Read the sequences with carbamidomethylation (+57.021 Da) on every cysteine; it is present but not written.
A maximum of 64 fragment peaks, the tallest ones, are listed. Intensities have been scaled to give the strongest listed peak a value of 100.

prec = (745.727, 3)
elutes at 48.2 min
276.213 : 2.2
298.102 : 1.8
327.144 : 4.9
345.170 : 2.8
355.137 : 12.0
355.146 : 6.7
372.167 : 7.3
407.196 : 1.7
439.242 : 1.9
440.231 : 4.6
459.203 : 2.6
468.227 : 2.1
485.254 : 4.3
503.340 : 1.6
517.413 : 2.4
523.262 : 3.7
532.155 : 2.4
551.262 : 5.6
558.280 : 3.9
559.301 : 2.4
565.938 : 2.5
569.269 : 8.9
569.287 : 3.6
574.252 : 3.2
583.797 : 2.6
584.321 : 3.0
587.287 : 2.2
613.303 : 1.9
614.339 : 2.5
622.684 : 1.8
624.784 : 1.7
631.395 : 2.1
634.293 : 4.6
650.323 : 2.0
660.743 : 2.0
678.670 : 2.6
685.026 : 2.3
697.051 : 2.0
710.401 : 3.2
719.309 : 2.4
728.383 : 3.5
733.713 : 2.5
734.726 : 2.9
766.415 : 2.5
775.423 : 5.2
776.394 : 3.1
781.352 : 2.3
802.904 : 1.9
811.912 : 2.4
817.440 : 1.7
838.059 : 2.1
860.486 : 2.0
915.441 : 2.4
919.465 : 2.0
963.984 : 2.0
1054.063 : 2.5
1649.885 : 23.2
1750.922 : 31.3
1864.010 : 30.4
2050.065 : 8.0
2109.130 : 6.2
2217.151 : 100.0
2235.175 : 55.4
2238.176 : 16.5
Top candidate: QGWLTTEGFLDKIDENLKK
Estimated probability: 90%
Molecular formula: C101H159N25O32; Calculated monoisotopic mass: 2234.1583 Da; Matched intensity: 45%; Cleavages seen: 7 of 18; Source protein: Isocitrate dehydrogenase [NADP] (CCNA_02607, A0A0H3C9I5); Precursor neutral mass: 2234.159 Da; Order not fixed by the main ion series: T6-E7, G8-D14, E15-K19
Fragment matches: b3-NH3+ at 355.14, b3+ at 372.17, b4-NH3+ at 468.23, b4+ at 485.25, b5-NH3+ at 569.27, y12++ at 710.40, y6-H2O+ at 728.38, y13-NH3++ at 766.42, b14++ at 802.90, b16-H2O++ at 915.44, y18++ at 1054.06, y14+ at 1649.89, y15+ at 1750.92, y16+ at 1864.01, y17+ at 2050.07, precursor+ at 2235.18

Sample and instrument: Source species: Caulobacter vibrioides NA1000. The digesting enzyme was trypsin. Instrument: timsTOF Pro.